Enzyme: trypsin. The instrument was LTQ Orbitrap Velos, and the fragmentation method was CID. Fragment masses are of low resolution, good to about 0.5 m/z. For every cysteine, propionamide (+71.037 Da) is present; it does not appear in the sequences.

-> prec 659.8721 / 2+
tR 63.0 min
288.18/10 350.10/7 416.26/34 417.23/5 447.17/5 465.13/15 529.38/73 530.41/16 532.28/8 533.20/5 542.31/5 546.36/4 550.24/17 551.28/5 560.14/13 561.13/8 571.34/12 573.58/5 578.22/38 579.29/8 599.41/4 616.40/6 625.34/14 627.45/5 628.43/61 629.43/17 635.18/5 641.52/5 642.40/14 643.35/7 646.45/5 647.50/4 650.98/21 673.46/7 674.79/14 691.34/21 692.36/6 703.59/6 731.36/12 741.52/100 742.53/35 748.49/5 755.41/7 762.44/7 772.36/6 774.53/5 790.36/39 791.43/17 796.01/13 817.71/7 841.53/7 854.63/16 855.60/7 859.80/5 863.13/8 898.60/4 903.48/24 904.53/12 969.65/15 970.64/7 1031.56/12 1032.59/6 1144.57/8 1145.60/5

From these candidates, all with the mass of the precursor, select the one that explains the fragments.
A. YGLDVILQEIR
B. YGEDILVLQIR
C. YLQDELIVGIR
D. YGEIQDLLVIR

Candidate B: YGEDILVLQIR. Ion matches (b and y): 7 for A, 16 for B, 5 for C and 7 for D.

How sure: firm, 99%
Interpreted peaks: 288.18 is y(2); 350.10 is b(3); 416.26 is y(3); 417.23 is y(3) isotope; 447.17 is b(4)-H2O; 465.13 is b(4); 529.38 is y(4); 530.41 is y(4) isotope; 550.24 is a(5) or y(9)^2; 578.22 is b(5); 579.29 is b(5) isotope; 628.43 is y(5); 629.43 is y(5) isotope; 650.98 is precursor-H2O^2; 673.46 is b(6)-H2O; 691.34 is b(6); 692.36 is b(6) isotope; 741.52 is y(6); 742.53 is y(6) isotope; 762.44 is a(7); 772.36 is b(7)-H2O; 790.36 is b(7); 791.43 is b(7) isotope; 854.63 is y(7); 855.60 is y(7) isotope; 903.48 is b(8); 904.53 is b(8) isotope; 969.65 is y(8); 970.64 is y(8) isotope; 1031.56 is b(9); 1032.59 is b(9) isotope; 1144.57 is b(10); 1145.60 is b(10) isotope